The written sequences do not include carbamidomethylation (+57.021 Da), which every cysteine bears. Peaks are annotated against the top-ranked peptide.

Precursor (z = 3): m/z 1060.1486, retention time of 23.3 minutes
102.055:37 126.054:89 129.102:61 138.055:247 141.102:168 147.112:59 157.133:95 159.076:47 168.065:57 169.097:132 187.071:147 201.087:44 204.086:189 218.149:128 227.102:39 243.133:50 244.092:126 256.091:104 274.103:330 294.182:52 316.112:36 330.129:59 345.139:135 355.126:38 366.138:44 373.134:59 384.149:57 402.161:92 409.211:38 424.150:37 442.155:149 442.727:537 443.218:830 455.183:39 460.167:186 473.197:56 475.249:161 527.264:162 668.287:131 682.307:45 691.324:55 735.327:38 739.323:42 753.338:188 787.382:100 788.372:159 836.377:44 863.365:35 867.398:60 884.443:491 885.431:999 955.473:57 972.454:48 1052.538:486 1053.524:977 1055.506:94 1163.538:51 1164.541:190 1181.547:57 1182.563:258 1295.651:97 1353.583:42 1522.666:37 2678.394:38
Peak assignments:
147.11: y1 +K
218.15: y2 +A
475.25: y5 +GAE
691.32: y7 +SQ(deam)
788.37: y8 +P
885.43: y9 +P
443.22: y9^2
1053.52: y11 +PA
527.26: y11^2
1182.56: y12 +E
1295.65: y13 +I
187.07: b2 +GE
244.09: b3 +G
373.13: b4 +E
460.17: b5 +S
753.34: b8 +PPV
129.10: y1-18
1164.54: y12-18
355.13: b4-18
442.16: b5-18
735.33: b8-18
159.08: a2
345.14: a4
141.10: int PA-28
169.10: int PA
201.09: int EA
227.10: int EP
243.13: int IE
256.09: int GES-18
274.10: int GES
294.18: int PPV
316.11: int EGE
102.06: E immonium
ID: GEGESPPVNGTDEAAGATGDAIEPAPPSQ(deam)GAEAK
Probability correct: 90%
Lower-ranked matches: -
Modifications: deamidation on Q29
Elemental formula: C131H204N36O56
Calculated mass: 3177.4222 Da
Precursor error: +0.6 ppm
Intensity explained: 64%
Cleavages seen: 14 of 33
From protein: MARCKS-related protein (MARCKSL1, P49006)
Residues the ladder does not order: G1-E2, P6-V8, N9-A21, P24-A25, S28-Q29, G30-E32

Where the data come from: Species of origin: Homo sapiens. Recorded for this sample: run type: fraction series; material: post-mortem brain tissue; clinical group: dementia; fraction: ERLIC fraction 18. The peptides come from proteins digested with trypsin. The experiment used HCD for fragmentation.